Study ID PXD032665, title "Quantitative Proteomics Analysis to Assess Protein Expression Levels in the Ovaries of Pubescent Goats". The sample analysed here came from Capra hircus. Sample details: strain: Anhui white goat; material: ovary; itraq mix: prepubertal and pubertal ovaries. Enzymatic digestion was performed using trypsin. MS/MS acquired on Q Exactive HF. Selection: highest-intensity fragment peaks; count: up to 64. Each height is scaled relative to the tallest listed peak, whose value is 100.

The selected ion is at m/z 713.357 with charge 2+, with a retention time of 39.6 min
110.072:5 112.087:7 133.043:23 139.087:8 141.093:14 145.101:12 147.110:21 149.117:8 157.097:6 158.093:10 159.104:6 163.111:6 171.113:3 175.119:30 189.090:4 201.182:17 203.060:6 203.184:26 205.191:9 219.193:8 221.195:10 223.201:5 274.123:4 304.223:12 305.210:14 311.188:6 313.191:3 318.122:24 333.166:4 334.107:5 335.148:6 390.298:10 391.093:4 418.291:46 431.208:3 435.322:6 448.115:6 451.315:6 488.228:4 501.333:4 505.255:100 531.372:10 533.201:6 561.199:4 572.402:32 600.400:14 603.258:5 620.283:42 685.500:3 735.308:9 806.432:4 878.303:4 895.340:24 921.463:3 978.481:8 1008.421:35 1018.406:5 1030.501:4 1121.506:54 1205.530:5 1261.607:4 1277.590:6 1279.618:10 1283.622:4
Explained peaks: 175.119 -> y1, 335.148 -> y2, 505.255 -> y4, 620.283 -> y5, 735.308 -> y6, 895.340 -> y7, 1008.421 -> y8, 418.291 -> b1, 531.372 -> b2, 806.432 -> b4, 921.463 -> b5, 978.481 -> b6, 158.093 -> y1-NH3, 318.122 -> y2-NH3, 431.208 -> y3-NH3, 488.228 -> y4-NH3, 603.258 -> y5-NH3, 878.303 -> y7-NH3, 390.298 -> a1, 171.113 -> int(GL), 274.123 -> int(LC(cam)), 391.093 -> int(C(cam)DN(deam)), 448.115 -> int(C(cam)DN(deam)G), 112.087 -> R-NH3 immonium, 133.043 -> C(cam) immonium, 305.210 -> intact tag
First choice: (itraq8)-LLC(cam)DN(deam)GLC(cam)R
How sure: almost certain
Mods: an iTRAQ 8-plex tag on the N-terminus, carbamidomethylation on C3, deamidation on N5 and carbamidomethylation on C8
Formula: C51[13C]7H100N17[15N]O19S2
Explained intensity: 54%
Bond coverage: 8 of 8
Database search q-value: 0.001
Stretches of unproven order: none